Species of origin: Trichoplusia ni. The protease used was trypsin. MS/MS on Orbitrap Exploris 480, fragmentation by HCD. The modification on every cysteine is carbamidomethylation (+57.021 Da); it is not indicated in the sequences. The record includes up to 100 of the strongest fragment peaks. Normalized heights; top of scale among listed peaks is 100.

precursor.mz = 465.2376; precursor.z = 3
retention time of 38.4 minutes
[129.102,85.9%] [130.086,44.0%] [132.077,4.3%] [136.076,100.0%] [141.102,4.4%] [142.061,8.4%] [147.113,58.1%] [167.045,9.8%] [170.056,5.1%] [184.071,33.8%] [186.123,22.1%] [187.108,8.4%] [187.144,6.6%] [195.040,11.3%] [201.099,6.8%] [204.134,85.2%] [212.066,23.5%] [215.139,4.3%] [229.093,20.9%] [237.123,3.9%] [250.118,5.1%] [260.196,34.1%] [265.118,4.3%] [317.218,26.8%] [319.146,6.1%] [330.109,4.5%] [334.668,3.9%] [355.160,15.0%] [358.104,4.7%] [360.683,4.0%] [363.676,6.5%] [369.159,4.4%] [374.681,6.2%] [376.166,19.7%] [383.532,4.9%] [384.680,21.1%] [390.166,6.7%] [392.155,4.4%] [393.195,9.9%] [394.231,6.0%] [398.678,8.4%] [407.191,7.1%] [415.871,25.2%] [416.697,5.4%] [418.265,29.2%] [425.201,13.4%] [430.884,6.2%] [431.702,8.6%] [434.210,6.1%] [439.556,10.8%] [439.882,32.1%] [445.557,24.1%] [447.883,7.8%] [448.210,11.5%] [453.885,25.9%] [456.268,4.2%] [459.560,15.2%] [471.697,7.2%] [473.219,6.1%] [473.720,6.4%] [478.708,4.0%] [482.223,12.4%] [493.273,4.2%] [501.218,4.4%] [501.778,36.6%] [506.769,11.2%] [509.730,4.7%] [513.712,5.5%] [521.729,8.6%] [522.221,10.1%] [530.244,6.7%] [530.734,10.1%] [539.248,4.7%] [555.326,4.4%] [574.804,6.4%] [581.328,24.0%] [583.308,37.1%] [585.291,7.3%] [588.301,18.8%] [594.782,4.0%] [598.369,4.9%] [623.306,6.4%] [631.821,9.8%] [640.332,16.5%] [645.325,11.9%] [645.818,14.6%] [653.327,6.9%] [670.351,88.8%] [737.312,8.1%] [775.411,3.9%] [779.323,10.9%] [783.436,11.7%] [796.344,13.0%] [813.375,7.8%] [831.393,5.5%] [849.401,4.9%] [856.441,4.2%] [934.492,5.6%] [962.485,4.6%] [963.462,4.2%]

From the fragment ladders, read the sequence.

At charge 3+, a precursor m/z of 465.2376 gives a neutral mass of 1392.691 Da.

y ladder (C-terminus first), start = water + proton (19.018):
y1 147.113: +128.095 = K
y2 204.134: +57.021 = G
y3 317.218: +113.084 = L/I
y4 418.265: +101.047 = T
y5 581.328: +163.063 = Y
y7 775.411: +194.083 = a gap, perhaps G + H
From: last y ion; to: whole peptide (MH+); difference: 618.29 = a gap that this step does not resolve

b ladder, starting at 1.007 for a proton, read from the N-terminus:
b2 229.093: +228.086 = a gap, perhaps M + P, or N + N
b3 392.155: +163.062 = Y
b? 813.375: +421.220 = a gap that this step does not resolve

Across the two ladders, b 392.155 to the complement of y 775.411: 227.14 = a gap, perhaps A + R, or L/I + N, or Q + V

Putting the steps together: (228.086 Da)Y(227.14 Da)(194.083 Da)YTLGK. This is not a full sequence. Each L may be isoleucine.

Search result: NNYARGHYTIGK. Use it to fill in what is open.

Gap 228.086 -> NN (228.086)
Gap 227.14 -> AR (227.138)
Gap 194.083 -> GH (194.080)
Total: 1392.690 Da calculated, 1392.691 Da from the precursor.

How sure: high
Peak assignments:
147.113: y(1)
204.134: y(2)
317.218: y(3)
418.265: y(4)
581.328: y(5)
775.411: y(7)
501.778: y(9)²⁺
583.308: y(10)²⁺
640.332: y(11)²⁺
229.093: b(2)
392.155: b(3)
813.375: b(7)
407.191: b(7)²⁺
539.248: b(9)²⁺
129.102: y(1)-H2O
130.086: y(1)-NH3
186.123: y(2)-H2O
187.108: y(2)-NH3
631.821: y(11)-NH3²⁺
212.066: b(2)-NH3
796.344: b(7)-NH3
398.678: b(7)-NH3²⁺
530.244: b(9)-H2O²⁺
530.734: b(9)-NH3²⁺
201.099: a(2)
459.560: precursor-NH3³⁺
187.144: internal-TI-CO
215.139: internal-TI
237.123: internal-YT-CO
265.118: internal-YT
136.076: immonium Y